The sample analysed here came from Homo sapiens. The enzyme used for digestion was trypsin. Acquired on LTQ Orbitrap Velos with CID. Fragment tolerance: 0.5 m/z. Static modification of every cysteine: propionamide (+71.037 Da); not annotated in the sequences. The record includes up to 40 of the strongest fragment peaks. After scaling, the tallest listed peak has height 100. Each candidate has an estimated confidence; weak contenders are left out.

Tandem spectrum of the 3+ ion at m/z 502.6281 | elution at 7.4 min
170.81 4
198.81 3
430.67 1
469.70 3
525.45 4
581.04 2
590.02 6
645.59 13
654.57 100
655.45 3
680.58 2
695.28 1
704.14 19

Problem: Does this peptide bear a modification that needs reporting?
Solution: No.

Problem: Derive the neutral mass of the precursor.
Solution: 1504.862 Da, found by subtracting 1.00728 from the m/z and multiplying the difference by 3.

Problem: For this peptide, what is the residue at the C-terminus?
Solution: K = lysine.

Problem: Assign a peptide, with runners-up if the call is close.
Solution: VVEELKLSHNPLK
Reliability: almost certain

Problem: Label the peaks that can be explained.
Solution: 469.70: y12+++ | 525.45: y9++ | 581.04: y10-H2O++ | 590.02: y10++ | 645.59: y11-H2O++ | 654.57: y11++ | 695.28: y6+ | 704.14: y12++

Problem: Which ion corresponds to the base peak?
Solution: What appears at m/z 654.57 is y11++, namely the last 11 residues (EELKLSHNPLK), charge 2+.